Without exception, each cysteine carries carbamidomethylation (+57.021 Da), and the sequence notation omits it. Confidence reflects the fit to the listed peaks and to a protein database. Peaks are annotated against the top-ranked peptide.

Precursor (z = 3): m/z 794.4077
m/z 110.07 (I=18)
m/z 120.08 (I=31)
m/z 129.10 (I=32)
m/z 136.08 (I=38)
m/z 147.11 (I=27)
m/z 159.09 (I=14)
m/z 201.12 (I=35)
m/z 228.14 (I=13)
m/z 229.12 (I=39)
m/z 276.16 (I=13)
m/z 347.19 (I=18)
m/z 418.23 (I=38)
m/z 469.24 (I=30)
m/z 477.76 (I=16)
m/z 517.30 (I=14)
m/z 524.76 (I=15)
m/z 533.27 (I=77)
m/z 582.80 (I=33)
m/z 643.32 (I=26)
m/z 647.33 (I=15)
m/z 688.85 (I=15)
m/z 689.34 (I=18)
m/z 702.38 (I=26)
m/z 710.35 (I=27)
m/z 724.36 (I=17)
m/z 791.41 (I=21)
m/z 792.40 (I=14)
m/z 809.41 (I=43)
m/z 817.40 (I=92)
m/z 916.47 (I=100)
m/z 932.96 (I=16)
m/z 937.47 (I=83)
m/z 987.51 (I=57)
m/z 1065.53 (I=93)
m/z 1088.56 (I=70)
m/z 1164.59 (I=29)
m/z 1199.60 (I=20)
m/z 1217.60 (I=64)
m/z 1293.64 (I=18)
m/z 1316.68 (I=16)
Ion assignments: 147.11 y1 | 276.16 y2 | 347.19 y3 | 418.23 y4 | 517.30 y5 | 702.38 y7 | 817.40 y8 | 916.47 y9 | 987.51 y10 | 1088.56 y11 | 1217.60 y12 | 1316.68 y13 | 229.12 b2 | 710.35 b7 | 809.41 b8 | 937.47 b9 | 469.24 b9(2+) | 1065.53 b10 | 533.27 b10(2+) | 1164.59 b11 | 582.80 b11(2+) | 1293.64 b12 | 647.33 b12(2+) | 932.96 b18(2+) | 129.10 y1-18 | 1199.60 y12-18 | 791.41 b8-18 | 524.76 b10-17(2+) | 688.85 b13-18(2+) | 689.34 b13-17(2+) | 724.36 b14-18(2+) | 201.12 a2 | 228.14 internal VQ | 110.07 H immonium
Peptide matches: {"DLLSHGSVQQVETAVDNAVAAEK": "90%"}
Precursor mass error: +6.0 ppm | Backbone bonds with an ion: 16 of 22 | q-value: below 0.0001 | Precursor neutral mass: 2380.201 Da

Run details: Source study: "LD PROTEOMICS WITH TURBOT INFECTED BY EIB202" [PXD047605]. Source organism: Scophthalmus maximus. Liver homogenised in sucrose buffer, lipid droplets purified by ultracentrifugation and washing, proteins extracted; 4D label-free LC-MS/MS on Q Exactive HF. Experimental condition: material: liver lipid droplets; time: 48 hours post-injection; treatment: PBS injection (control). Protease for the digest: trypsin. Precursors were fragmented using HCD; instrument: Q Exactive HF.